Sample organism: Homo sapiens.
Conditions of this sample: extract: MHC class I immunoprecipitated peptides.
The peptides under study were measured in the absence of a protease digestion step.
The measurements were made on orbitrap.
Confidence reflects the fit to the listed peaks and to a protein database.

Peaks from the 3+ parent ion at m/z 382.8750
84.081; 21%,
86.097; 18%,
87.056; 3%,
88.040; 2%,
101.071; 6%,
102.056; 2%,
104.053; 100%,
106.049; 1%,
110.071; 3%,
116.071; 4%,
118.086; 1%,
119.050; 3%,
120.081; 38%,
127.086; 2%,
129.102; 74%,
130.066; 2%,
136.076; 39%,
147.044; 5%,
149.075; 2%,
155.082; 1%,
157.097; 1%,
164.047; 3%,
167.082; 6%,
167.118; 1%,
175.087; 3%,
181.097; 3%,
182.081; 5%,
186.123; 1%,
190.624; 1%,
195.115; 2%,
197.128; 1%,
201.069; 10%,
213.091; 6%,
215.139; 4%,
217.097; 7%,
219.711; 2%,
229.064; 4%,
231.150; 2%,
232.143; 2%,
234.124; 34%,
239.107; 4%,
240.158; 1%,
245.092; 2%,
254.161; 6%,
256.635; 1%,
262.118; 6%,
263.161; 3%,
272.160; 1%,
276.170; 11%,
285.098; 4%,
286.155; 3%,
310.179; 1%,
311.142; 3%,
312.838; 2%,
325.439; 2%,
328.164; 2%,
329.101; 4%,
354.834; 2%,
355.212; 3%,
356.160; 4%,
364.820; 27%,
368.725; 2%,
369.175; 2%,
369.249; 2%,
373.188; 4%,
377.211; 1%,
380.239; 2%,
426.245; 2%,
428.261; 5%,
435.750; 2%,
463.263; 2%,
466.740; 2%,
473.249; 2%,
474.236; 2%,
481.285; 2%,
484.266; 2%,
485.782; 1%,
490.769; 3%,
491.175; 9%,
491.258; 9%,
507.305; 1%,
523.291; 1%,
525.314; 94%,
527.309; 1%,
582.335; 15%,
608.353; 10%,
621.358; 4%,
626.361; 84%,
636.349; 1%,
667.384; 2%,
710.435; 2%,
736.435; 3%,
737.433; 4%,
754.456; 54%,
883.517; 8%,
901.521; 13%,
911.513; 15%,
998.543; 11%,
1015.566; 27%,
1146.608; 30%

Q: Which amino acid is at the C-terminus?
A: That is valine (V).

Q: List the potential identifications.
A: MNFKTPRGPV
Confidence: near certain

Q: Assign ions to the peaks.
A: 118.09 is y1 | 215.14 is y2 | 272.16 is y3 | 428.26 is y4 | 525.31 is y5 | 263.16 is y5(2+) | 626.36 is y6 | 754.46 is y7 | 901.52 is y8 | 1015.57 is y9 | 466.74 is b8(2+) | 197.13 is y2-18 | 608.35 is y6-18 | 737.43 is y7-17 | 368.73 is y7-18(2+) | 883.52 is y8-18 | 998.54 is y9-17 | 229.06 is b2-17 | 1146.61 is precursor | 127.09 is internal GP-28 | 155.08 is internal GP | 234.12 is internal NF-28 | 254.16 is internal PR | 262.12 is internal NF | 276.17 is internal FK | 491.26 is internal NFKT | 84.08 is K-17 immonium | 87.06 is N immonium | 104.05 is M immonium | 120.08 is F immonium

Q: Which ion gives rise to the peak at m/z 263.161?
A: m/z 263.161 is labelled y5(2+), which refers to the last 5 residues (PRGPV), charge 2+.

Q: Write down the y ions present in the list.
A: y1, y2, y3, y4, y5, y6, y7, y8 and y9.

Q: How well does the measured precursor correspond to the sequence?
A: Against the calculated m/z of 382.8745, the error is +1.4 ppm.